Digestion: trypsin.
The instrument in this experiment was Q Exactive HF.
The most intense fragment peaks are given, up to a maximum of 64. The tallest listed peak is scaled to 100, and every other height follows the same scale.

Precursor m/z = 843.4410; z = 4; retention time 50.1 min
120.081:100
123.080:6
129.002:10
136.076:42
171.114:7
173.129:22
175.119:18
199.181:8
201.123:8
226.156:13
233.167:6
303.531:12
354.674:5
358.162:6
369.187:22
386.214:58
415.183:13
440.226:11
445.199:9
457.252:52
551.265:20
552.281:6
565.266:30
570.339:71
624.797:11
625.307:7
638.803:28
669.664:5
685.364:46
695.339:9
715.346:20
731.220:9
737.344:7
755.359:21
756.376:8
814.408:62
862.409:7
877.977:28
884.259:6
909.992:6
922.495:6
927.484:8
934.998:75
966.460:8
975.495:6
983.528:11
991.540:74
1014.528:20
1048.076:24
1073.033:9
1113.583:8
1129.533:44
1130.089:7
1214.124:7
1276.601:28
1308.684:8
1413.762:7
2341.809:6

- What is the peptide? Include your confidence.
  LGEDPKDPGGYFIINGSERVIVSIEDIAPNR 99%

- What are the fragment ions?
  175.119	y1
386.214	y3
457.252	y4
570.339	y5
685.364	y6
814.408	y7
927.484	y8
1014.528	y9
1113.583	y10
877.977	y16 2+
934.998	y17 2+
991.540	y18 2+
1048.076	y19 2+
1308.684	y24 2+
171.114	b2
415.183	b4
755.359	b7
966.460	b10
1129.533	b11
565.266	b11 2+
1276.601	b12
638.803	b12 2+
695.339	b13 2+
1073.033	b20 2+
369.187	y3-NH3
440.226	y4-NH3
737.344	b7-H2O
1214.124	b23-NH3 2+
173.129	int. SI-CO
201.123	int. SI
226.156	int. PK
358.162	int. IED
552.281	int. PKDPGG
120.081	immonium F
136.076	immonium Y